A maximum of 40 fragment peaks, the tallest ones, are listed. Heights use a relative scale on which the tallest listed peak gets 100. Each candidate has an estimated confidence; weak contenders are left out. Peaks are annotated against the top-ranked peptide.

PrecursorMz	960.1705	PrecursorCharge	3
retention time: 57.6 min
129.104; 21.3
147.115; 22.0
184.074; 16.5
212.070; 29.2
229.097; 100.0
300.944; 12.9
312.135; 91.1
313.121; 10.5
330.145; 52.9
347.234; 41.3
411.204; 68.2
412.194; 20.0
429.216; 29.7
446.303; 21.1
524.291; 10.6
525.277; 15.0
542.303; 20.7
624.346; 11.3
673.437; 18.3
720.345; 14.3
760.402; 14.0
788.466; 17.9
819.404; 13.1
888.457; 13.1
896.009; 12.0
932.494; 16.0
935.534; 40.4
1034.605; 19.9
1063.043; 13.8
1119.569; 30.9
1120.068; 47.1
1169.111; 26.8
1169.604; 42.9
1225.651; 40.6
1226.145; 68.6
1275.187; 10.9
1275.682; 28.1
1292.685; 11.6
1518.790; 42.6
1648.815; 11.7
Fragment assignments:
| m/z | ion |
|---|---|
| 147.115 | y1 +K |
| 347.234 | y3 +SI |
| 446.303 | y4 +V |
| 673.437 | y6 +NI |
| 788.466 | y7 +D |
| 935.534 | y8 +F |
| 1034.605 | y9 +V |
| 1292.685 | y11 +EE |
| 1518.790 | y13 +PE |
| 1119.569 | y19++ |
| 1169.111 | y20++ +V |
| 1225.651 | y21++ +L |
| 1275.187 | y22++ +V |
| 229.097 | b2 +NN |
| 330.145 | b3 +T |
| 429.216 | b4 +V |
| 542.303 | b5 +L |
| 129.104 | y1-H2O |
| 212.070 | b2-NH3 |
| 312.135 | b3-H2O |
| 313.121 | b3-NH3 |
| 411.204 | b4-H2O |
| 412.194 | b4-NH3 |
| 524.291 | b5-H2O |
| 525.277 | b5-NH3 |
| 624.346 | b6-NH3 |
| 1120.068 | y19++ M+1 |
| 1169.604 | y20++ M+1 |
| 1226.145 | y21++ M+1 |
| 1275.682 | y22++ M+1 |
Candidate: NNTVLVNANYKEPEEEVFDNIVSIK
Probability correct: 0.99
Modifications: none
Calculated mass: 2877.4396 Da
Error: +17.4 ppm
Share of listed intensity explained: 88%
Bonds covered: 14 of 24
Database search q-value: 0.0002
Observed mass: 2877.490 Da
Order not shown by the fragments: N7-E12, P13-E14, N20-I21, S23-I24

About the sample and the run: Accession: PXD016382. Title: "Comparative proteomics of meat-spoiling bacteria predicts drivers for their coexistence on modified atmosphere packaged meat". Sample details: material: bacterial cells; medium: meat simulation medium; time: exponential growth phase. The peptides result from digestion with trypsin. MS instrument: Q Exactive HF-X | fragmentation: HCD.